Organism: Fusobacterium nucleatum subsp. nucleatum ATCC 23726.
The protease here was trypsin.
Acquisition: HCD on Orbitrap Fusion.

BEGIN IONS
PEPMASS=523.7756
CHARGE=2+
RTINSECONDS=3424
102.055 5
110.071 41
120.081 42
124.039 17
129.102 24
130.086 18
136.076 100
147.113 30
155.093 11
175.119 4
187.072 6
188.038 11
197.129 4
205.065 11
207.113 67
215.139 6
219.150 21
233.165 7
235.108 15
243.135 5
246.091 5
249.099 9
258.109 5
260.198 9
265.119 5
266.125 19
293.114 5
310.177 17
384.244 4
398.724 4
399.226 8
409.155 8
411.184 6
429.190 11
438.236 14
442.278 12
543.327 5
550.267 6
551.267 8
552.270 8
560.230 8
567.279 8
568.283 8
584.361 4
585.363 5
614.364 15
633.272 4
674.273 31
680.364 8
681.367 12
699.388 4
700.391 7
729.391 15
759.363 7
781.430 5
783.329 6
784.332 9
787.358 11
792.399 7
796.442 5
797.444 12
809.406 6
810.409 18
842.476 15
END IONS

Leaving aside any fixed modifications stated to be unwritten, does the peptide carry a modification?
No, nothing to report.

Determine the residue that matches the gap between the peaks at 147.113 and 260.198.
For a gap of 113.085, the match is leucine or isoleucine (L/I), with residue mass 113.084.

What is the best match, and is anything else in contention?
HQYMNILK [99%]

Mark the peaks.
H immonium 110.07; y1-H2O 129.10; y1-NH3 130.09; Y immonium 136.08; y1 147.11; b2-NH3 249.10; y2 260.20; b2 266.13; int. YMN 409.16; b3 429.19; b4 560.23; b5 674.27; a6 759.36; y6 781.43; b6 787.36
Likely interfering peptide: AYELEGAYK (2+, m/z 522.26): b2 235.11; y2 310.18; y4 438.24; y5 567.28; y6 680.36; y7 809.41